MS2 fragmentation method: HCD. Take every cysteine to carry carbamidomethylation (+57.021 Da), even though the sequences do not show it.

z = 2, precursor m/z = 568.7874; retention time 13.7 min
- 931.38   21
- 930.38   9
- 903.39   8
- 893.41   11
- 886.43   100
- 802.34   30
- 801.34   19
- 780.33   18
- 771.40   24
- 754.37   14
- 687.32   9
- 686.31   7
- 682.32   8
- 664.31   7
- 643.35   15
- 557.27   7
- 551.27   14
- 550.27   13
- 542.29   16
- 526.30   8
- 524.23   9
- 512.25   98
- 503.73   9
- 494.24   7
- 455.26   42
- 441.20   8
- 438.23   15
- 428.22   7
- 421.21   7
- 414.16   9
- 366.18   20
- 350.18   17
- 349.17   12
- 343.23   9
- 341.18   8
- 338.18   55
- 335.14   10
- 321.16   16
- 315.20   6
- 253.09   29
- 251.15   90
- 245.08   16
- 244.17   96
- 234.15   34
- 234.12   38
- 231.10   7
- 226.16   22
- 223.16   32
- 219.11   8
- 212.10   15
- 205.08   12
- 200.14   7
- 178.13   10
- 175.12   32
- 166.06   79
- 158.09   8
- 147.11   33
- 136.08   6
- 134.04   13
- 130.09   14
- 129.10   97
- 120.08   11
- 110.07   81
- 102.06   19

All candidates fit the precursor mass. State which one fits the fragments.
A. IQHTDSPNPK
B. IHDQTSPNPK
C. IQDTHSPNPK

B
b and y ions matched: 7 for A, 12 for B and 7 for C.

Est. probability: 0.99
Assignments: 110.07 is Imm-H, 129.10 is y1-H2O, 130.09 is y1-NH3, 147.11 is y1, 212.10 is internal PN, 223.16 is a2, 226.16 is y2-H2O, 244.17 is y2, 251.15 is b2, 253.09 is internal HD, 338.18 is a3, 341.18 is y3-NH3, 366.18 is b3, 438.23 is y4-NH3, 455.26 is y4, 494.24 is b4, 503.73 is y9-NH3++, 512.25 is y9++, 542.29 is y5, 664.31 is b6-H2O, 682.32 is b6, 754.37 is y7-NH3, 771.40 is y7, 886.43 is y8, 893.41 is b8